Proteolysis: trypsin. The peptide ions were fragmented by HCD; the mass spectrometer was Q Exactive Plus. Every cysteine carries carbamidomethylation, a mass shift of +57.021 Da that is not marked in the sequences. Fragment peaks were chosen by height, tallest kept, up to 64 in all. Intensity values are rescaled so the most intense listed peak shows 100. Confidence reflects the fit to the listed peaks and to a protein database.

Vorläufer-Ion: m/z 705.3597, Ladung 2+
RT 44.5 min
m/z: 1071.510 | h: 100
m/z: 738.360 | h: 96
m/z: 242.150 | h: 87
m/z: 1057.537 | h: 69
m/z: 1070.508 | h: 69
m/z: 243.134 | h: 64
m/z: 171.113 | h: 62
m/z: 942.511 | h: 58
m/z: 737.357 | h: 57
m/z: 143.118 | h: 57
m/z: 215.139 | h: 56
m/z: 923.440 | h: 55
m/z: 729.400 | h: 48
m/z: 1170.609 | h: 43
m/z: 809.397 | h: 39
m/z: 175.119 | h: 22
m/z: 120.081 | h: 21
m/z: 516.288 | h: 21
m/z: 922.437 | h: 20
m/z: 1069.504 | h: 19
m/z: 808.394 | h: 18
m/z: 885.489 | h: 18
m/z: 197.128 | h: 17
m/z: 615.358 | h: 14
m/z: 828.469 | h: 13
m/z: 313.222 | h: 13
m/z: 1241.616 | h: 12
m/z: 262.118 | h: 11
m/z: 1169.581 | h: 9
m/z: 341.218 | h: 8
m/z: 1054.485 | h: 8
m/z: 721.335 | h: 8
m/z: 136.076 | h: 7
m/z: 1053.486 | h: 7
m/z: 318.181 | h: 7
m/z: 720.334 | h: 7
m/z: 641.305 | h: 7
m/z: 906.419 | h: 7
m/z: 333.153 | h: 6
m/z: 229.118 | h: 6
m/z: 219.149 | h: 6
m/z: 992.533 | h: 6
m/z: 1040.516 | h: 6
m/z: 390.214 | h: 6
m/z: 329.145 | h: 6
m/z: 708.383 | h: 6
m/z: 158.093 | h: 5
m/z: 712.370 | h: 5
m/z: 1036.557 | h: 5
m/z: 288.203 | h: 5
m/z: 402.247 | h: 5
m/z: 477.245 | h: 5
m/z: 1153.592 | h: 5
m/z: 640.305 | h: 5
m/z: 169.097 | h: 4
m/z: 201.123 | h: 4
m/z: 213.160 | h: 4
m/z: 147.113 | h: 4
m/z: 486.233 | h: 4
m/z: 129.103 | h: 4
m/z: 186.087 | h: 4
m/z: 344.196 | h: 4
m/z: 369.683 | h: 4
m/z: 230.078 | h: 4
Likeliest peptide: GIAVFNAPYSNTR - 99%
Monoisotopic mass: 1408.7099 Da; Explained intensity: 31%; Precursor neutral mass: 1408.705 Da; Residues the ladder does not order: G1-I2, S10-T12
Matched peaks:
y(1) +R 175.119
y(4) +SNT 477.245
y(5) +Y 640.305
y(6) +P 737.357
y(7) +A 808.394
y(8) +N 922.437
y(9) +F 1069.504
b(2) +GI 171.113
b(3) +A 242.150
b(4) +V 341.218
y(1)-NH3 158.093
y(6)-NH3 720.334
a(2) 143.118
a(4) 313.222
internal AVF 318.181
internal FNA 333.153
Imm-F 120.081
Imm-Y 136.076